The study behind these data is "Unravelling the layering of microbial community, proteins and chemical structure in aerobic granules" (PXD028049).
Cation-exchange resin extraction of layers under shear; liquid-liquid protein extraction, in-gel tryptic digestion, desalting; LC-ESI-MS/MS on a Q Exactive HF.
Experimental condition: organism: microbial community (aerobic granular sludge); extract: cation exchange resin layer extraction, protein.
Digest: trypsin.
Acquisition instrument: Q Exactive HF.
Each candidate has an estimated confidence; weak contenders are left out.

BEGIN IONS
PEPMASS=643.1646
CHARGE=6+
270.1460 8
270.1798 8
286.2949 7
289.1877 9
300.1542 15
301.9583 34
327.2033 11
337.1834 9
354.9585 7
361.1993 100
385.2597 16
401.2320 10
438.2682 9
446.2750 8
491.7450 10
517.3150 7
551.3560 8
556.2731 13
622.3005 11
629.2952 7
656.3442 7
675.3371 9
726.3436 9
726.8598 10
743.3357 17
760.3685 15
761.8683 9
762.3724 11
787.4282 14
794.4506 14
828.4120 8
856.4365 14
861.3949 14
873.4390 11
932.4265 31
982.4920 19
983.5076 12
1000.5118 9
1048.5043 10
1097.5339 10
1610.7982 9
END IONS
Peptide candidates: {"VINDNFGIIEGLMTTVHATTATQKTVDGPSHKDWR as its M+1 isotope": "low"}
Precursor neutral mass: 3852.944 Da (M+1 peak)
Ions assigned: 300.1542 (IEG internal), 327.2033 (b3+), 361.1993 (y2+), 491.7450 (y8++), 556.2731 (b5+), 743.3357 (b7-NH3+), 760.3685 (b7+), 828.4120 (y6+), 856.4365 (b8-NH3+), 873.4390 (b8+), 982.4920 (y8+), 1097.5339 (y9+)